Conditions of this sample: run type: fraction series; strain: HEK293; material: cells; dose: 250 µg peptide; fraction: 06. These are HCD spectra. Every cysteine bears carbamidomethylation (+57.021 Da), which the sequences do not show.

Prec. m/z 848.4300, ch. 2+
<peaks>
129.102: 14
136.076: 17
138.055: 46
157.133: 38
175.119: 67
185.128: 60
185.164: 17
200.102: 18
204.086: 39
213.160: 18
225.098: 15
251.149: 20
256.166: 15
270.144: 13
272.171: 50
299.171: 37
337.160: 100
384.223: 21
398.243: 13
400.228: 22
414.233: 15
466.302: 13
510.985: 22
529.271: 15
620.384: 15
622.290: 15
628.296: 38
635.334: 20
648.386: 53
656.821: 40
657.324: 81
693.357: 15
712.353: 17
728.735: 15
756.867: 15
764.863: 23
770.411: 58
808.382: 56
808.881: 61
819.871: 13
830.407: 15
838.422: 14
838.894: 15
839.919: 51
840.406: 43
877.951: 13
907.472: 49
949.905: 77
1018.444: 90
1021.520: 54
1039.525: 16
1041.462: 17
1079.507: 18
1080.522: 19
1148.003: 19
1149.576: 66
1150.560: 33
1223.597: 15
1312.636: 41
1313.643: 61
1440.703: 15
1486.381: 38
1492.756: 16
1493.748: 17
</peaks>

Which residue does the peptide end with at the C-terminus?
R, arginine.

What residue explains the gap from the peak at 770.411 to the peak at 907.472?
For a gap of 137.061, the match is histidine (H), with residue mass 137.059.

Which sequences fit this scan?
ALAQYQNHLQEQPR (near certain)

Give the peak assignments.
  136.076 Imm-Y
  157.133 a2
  175.119 y1
  185.128 b2
  200.102 internal-AQ
  251.149 internal-HL
  256.166 b3
  272.171 y2
  384.223 b4
  400.228 y3
  529.271 y4
  656.821 y10 2+
  657.324 y5
  770.411 y6
  839.919 p-NH3 2+
  907.472 y7
  1021.520 y8
  1039.525 b9
  1149.576 y9
  1150.560 b10-NH3
  1312.636 y10
  1313.643 y10 isotope
  1440.703 y11

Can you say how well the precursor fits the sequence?
Calculated m/z 848.4317 implies an error of -2.0 ppm.